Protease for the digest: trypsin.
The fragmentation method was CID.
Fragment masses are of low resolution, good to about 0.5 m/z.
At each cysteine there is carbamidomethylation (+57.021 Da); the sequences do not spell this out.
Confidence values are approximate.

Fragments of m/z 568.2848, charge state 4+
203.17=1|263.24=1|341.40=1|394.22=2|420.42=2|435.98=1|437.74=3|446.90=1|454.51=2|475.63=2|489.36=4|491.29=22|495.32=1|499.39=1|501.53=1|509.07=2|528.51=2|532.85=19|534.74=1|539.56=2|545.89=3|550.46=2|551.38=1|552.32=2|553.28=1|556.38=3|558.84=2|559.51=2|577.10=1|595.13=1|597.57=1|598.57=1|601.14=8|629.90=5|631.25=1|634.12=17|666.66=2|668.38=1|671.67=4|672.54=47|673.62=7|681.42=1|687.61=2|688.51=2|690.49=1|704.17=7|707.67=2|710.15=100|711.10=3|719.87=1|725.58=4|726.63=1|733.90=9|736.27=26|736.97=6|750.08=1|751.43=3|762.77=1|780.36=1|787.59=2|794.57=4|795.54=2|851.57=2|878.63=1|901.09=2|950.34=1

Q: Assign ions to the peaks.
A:
437.74	y8++
545.89	y10++
629.90	y12++
509.07	y14+++
601.14	y16+++
634.12	y17+++
672.54	y18+++
710.15	y19+++

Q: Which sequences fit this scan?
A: AAIDVFEHEPATDSPLVAHDK[+8.0142] (very high, 99%)